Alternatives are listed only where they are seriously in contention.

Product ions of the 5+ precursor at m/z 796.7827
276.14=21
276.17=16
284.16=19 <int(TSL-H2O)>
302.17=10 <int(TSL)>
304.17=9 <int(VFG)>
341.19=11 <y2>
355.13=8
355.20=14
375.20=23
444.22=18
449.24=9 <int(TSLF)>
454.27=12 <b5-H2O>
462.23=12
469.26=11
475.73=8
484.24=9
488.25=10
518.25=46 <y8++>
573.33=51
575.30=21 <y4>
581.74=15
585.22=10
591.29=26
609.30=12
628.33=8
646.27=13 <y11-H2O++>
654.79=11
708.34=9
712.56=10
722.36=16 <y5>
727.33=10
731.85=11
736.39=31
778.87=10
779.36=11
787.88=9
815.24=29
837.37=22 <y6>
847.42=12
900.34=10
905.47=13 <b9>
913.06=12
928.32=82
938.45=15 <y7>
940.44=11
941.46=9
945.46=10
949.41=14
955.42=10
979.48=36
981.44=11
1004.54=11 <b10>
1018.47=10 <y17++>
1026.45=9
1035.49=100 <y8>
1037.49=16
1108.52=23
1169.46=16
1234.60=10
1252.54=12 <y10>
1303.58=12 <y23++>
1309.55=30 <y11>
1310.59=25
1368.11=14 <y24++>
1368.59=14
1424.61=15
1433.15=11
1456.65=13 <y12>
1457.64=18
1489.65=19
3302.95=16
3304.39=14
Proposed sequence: AVTSLFQSAVIQESGSTTHHEVDVFGGC[Carbamidomethyl]PTDFSFH[Carbamidomethyl]K
Conf.: low
Precursor neutral mass: 3978.877 Da

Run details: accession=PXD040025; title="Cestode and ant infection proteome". This one is from Temnothorax nylanderi. The digest was prepared with trypsin. Precursors were fragmented using HCD; instrument: Q Exactive HF.